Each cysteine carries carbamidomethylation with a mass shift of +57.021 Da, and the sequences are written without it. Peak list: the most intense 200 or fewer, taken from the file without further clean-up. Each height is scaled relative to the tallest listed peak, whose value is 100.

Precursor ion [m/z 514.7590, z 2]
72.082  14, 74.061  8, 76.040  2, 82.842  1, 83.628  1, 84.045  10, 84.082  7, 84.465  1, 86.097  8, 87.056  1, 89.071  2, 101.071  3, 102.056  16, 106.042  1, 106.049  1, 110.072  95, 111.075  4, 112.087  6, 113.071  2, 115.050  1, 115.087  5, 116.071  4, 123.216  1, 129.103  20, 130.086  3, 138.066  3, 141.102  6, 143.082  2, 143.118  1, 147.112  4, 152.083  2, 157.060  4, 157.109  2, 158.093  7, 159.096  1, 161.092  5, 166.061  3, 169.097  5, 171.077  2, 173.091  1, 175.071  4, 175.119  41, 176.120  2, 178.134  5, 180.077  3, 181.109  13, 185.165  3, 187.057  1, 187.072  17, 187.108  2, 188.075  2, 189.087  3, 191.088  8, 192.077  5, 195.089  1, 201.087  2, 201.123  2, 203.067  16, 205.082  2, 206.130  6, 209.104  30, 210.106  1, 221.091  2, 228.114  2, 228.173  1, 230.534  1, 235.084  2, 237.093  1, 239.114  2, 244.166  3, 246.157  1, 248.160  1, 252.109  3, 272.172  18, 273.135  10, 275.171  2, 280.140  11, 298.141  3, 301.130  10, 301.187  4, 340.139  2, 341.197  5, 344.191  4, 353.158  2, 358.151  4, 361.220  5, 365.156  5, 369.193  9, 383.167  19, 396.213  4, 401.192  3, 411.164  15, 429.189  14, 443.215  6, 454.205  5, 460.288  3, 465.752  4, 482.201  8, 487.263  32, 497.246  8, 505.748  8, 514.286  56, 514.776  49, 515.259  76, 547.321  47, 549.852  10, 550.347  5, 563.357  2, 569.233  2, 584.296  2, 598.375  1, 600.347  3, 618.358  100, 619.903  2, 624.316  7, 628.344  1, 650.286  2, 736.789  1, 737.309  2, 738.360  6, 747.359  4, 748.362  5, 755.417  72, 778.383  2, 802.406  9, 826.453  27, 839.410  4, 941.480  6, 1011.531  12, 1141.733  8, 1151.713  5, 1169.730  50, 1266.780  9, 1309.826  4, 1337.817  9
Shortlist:
#1 SDAHASVSVR [99%]
PTMs: none | Chemical formula: C41H69N15O16 | Bond coverage: 8 of 9 | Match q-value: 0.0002 | Observed mass: 1027.503 Da
What each peak is:
72.082 Imm-V
110.072 Imm-H
111.075 Imm-H+i
112.087 Imm-R-NH3
157.109 y1-H2O
158.093 y1-NH3
159.096 y1-NH3+i
169.097 int(SV-H2O)
175.071 a2
175.119 y1
181.109 int(AH-CO)
187.072 int(DA)
187.108 int(SV)
188.075 int(DA)+i
203.067 b2
209.104 int(AH)
210.106 int(AH)+i
280.140 int(AHA)
344.191 y3-NH3
361.220 y3
383.167 a4
411.164 b4
454.205 a5
460.288 y4
482.201 b5
547.321 y5
569.233 b6
600.347 y6-H2O
618.358 y6
650.286 b7-H2O
755.417 y7
826.453 y8
941.480 y9

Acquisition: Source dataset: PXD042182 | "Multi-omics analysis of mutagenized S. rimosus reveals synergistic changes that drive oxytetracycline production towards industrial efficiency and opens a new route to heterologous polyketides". Sample source (organism): Streptomyces rimosus subsp. rimosus. Recorded for this sample: material: cells. Protease for the digest: trypsin. Measured on Q Exactive HF. Note that fragments of known charge are reported as if singly charged.